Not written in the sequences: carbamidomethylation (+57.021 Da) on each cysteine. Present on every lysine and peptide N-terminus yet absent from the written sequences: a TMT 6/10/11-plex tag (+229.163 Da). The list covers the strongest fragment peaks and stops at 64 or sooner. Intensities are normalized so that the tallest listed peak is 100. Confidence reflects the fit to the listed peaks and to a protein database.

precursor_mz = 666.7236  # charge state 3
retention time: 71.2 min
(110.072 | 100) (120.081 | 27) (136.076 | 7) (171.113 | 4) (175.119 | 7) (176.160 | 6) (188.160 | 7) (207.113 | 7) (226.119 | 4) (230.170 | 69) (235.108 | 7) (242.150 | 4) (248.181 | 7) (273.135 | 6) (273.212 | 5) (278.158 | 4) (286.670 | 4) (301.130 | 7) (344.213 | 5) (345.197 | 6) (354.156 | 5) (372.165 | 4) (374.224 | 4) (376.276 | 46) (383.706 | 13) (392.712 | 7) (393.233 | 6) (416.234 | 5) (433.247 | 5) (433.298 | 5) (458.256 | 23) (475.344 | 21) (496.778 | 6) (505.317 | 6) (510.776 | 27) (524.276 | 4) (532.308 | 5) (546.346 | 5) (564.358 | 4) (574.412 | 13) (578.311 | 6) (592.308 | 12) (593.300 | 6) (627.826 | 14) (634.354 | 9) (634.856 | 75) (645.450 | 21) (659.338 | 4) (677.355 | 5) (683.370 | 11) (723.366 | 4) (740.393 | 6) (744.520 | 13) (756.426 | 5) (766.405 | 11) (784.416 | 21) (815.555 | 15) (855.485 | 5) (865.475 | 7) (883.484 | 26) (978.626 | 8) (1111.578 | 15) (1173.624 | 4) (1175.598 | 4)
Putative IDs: {"NNPQTVHYAVAVVK": "very strong, 99%"}
Modified residues: only the fixed ones
Error: +1.3 ppm
Cleavages seen: 12 of 13
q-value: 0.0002
Protein: Transferrin-like domain-containing protein (INHCA, A0A8P0N9B3)
Neutral mass: 1997.149 Da
Order not shown by the fragments: P3-Q4
What each peak is:
mz,ion
110.072,Imm-H
230.170,intact tag
376.276,y1
510.776,b7 2+
883.484,b6
458.256,b2
784.416,b5
475.344,y2
645.450,y4
815.555,y6
627.826,b9 2+
574.412,y3
744.520,y5
592.308,b8 2+
766.405,b5-H2O
683.370,b4
978.626,y7
136.076,Imm-Y
865.475,b6-H2O
207.113,internal-YA-CO
301.130,internal-HY
235.108,internal-YA
273.135,internal-HY-CO
344.213,b1
855.485,a6
677.355,b10 2+
226.119,internal-PQ
171.113,internal-AV
242.150,internal-AVA
372.165,internal-HYA

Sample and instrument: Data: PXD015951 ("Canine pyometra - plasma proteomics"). Sample source (organism): Canis lupus familiaris. Plasma proteome profiles of dogs with pyometra, a uterine inflammatory disease from secondary bacterial infection, were compared with clinically healthy dogs. Six healthy and six affected bitches were analysed with TMT sixplex labelling, with a pooled internal standard in each set. Recorded for this sample: material: blood plasma. Enzyme used for proteolysis: trypsin. Spectra from Q Exactive Plus.